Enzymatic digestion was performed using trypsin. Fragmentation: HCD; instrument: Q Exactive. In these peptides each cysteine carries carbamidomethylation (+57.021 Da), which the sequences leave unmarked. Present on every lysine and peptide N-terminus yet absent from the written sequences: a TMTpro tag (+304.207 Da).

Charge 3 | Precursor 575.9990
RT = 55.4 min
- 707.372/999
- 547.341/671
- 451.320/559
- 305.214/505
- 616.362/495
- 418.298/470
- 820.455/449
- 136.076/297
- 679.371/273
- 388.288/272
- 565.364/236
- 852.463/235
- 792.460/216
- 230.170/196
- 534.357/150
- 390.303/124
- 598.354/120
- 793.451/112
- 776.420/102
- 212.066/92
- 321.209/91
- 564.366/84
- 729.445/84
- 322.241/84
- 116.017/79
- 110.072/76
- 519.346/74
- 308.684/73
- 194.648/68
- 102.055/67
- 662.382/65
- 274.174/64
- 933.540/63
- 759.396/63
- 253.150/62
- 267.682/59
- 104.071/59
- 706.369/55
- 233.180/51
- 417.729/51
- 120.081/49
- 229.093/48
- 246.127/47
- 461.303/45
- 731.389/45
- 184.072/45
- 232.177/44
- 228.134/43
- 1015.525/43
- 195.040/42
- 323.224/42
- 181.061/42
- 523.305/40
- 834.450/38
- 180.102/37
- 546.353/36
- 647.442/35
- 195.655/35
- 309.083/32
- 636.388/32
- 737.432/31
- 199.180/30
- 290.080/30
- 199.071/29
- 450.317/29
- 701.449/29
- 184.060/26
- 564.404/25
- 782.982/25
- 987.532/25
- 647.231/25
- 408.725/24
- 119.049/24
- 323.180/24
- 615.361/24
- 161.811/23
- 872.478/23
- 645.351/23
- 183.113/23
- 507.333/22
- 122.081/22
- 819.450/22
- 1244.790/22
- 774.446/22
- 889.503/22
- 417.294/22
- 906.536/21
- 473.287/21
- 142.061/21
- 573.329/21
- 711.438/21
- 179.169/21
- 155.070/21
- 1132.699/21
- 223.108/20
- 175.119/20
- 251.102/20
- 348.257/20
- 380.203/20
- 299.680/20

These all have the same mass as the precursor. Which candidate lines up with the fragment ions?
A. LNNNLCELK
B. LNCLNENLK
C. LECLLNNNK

The answer is C, LECLLNNNK.

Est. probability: 99%
Fragment ions: 102.055 -> imm E; 228.134 -> int(LN); 229.093 -> int(NN); 290.080 -> int(EC); 305.214 -> tag ion; 390.303 -> a1; 418.298 -> b1; 451.320 -> y1; 519.346 -> a2; 547.341 -> b2; 565.364 -> y2; 662.382 -> y3-NH3; 679.371 -> a3; 707.372 -> b3; 776.420 -> y4-NH3; 792.460 -> a4; 793.451 -> y4; 820.455 -> b4; 889.503 -> y5-NH3; 906.536 -> y5; 933.540 -> b5